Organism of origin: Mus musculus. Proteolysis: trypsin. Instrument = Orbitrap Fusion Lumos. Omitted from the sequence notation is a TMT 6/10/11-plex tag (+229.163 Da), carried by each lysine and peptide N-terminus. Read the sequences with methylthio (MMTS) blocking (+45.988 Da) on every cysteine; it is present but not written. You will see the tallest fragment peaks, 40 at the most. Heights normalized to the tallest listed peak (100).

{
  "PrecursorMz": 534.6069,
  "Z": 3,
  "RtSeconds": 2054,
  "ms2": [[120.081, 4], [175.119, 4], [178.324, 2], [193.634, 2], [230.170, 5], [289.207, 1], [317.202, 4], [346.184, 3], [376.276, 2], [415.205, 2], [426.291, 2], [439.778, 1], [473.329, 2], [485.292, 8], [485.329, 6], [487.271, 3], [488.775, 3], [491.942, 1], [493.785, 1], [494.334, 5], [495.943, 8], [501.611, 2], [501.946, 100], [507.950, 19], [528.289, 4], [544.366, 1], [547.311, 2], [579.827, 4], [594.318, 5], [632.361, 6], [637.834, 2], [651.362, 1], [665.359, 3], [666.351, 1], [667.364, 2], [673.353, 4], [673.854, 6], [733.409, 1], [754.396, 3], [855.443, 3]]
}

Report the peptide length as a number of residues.
Its length is 12 residues.

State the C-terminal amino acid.
Arginine, written R.

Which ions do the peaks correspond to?
y1+ +R	175.12
y3+ +GN	346.18
b1+ +S	317.20
b3+ +PA	485.29
b4+ +F	632.36
b5+ +T	733.41
b7++ +SR	488.78
y4-H3PO4+	415.21
y5-H3PO4+	528.29
y11-H3PO4++	594.32
b9-H3PO4++	579.83
b11-H3PO4++	665.36
a1+	289.21
parent-H3PO4+++	501.95
immonium F	120.08
cleaved tag	230.17

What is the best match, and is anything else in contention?
SPAFTSRLS[+79.9663]GNR
How sure: 98%